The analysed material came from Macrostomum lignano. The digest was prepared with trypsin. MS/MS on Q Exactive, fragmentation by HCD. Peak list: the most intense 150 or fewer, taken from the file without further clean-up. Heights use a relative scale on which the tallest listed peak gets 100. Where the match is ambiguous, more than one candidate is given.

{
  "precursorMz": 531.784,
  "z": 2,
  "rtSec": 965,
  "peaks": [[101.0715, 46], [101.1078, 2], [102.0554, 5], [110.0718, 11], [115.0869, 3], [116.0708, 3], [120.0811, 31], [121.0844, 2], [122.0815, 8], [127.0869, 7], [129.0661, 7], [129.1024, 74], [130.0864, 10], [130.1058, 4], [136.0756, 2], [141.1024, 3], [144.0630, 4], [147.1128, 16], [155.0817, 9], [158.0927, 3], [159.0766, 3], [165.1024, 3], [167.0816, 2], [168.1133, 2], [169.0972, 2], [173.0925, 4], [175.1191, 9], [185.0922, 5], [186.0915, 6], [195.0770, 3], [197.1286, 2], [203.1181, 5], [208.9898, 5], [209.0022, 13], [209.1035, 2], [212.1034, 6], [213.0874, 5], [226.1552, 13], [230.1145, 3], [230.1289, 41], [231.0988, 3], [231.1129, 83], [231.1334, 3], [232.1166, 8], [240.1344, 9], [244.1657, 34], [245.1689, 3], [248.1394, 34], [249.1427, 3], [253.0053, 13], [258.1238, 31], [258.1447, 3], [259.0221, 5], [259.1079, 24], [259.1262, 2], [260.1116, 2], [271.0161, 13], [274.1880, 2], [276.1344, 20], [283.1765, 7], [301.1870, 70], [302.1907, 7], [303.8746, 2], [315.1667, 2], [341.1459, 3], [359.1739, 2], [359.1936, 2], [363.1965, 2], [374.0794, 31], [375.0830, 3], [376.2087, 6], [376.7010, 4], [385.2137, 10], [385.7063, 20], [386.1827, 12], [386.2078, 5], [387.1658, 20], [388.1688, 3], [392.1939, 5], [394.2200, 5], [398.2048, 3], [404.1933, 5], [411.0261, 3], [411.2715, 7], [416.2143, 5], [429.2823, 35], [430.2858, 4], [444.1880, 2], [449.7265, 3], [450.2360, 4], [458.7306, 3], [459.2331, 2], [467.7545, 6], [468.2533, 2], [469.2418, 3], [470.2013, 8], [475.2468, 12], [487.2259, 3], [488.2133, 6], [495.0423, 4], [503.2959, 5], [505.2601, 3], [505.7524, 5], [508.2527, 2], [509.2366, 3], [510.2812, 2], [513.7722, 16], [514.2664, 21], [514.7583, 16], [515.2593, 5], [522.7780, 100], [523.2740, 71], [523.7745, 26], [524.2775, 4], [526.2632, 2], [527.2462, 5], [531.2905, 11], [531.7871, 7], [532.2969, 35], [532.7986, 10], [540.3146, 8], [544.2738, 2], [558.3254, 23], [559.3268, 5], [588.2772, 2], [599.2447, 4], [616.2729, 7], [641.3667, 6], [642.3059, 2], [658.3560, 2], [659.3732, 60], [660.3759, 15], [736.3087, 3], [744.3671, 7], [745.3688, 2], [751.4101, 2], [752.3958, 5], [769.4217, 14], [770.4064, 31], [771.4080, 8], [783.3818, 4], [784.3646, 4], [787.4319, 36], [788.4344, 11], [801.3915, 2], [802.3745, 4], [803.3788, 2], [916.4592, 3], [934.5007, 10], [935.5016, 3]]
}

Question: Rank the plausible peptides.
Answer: QFQTEKGPK (firm)

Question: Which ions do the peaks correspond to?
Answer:
| m/z | ion |
|---|---|
| 101.0715 | a(1) |
| 101.1078 | immonium K |
| 102.0554 | immonium E |
| 120.0811 | immonium F |
| 121.0844 | immonium F iso1 |
| 127.0869 | internal-GP-CO |
| 129.1024 | y(1)-H2O |
| 130.0864 | y(1)-NH3 |
| 130.1058 | y(1)-H2O iso1 |
| 147.1128 | y(1) |
| 155.0817 | internal-GP |
| 212.1034 | internal-QT-H2O |
| 213.0874 | internal-TE-H2O |
| 226.1552 | y(2)-H2O |
| 230.1145 | internal-QT |
| 231.0988 | internal-TE |
| 240.1344 | internal-EK-H2O |
| 244.1657 | y(2) |
| 245.1689 | y(2) iso1 |
| 248.1394 | a(2) |
| 249.1427 | a(2) iso1 |
| 258.1238 | b(2)-H2O |
| 258.1447 | internal-EK |
| 259.1079 | b(2)-NH3 |
| 260.1116 | b(2)-NH3 iso1 |
| 276.1344 | b(2) |
| 283.1765 | y(3)-H2O |
| 301.1870 | y(3) |
| 302.1907 | y(3) iso1 |
| 315.1667 | internal-EKG |
| 359.1936 | internal-TEK |
| 385.2137 | y(7)-H2O++ |
| 385.7063 | y(7)-NH3++ |
| 386.1827 | b(3)-H2O |
| 386.2078 | y(7)-NH3++ iso1 |
| 387.1658 | b(3)-NH3 |
| 388.1688 | b(3)-NH3 iso1 |
| 394.2200 | y(7)++ |
| 404.1933 | b(3) |
| 411.2715 | y(4)-H2O |
| 416.2143 | internal-TEKG |
| 429.2823 | y(4) |
| 430.2858 | y(4) iso1 |
| 449.7265 | b(8)-H2O++ |
| 458.7306 | b(8)++ |
| 459.2331 | b(8)++ iso1 |
| 467.7545 | y(8)++ |
| 468.2533 | y(8)++ iso1 |
| 487.2259 | b(4)-H2O |
| 488.2133 | b(4)-NH3 |
| 522.7780 | p-H2O++ |
| 531.7871 | p++ |
| 540.3146 | y(5)-H2O |
| 558.3254 | y(5) |
| 559.3268 | y(5) iso1 |
| 616.2729 | b(5)-H2O |
| 641.3667 | y(6)-H2O |
| 659.3732 | y(6) |
| 660.3759 | y(6) iso1 |
| 744.3671 | b(6)-H2O |
| 745.3688 | b(6)-H2O iso1 |
| 769.4217 | y(7)-H2O |
| 770.4064 | y(7)-NH3 |
| 771.4080 | y(7)-NH3 iso1 |
| 787.4319 | y(7) |
| 788.4344 | y(7) iso1 |
| 801.3915 | b(7)-H2O |
| 802.3745 | b(7)-NH3 |
| 803.3788 | b(7)-NH3 iso1 |
| 916.4592 | b(8) |
| 934.5007 | y(8) |
| 935.5016 | y(8) iso1 |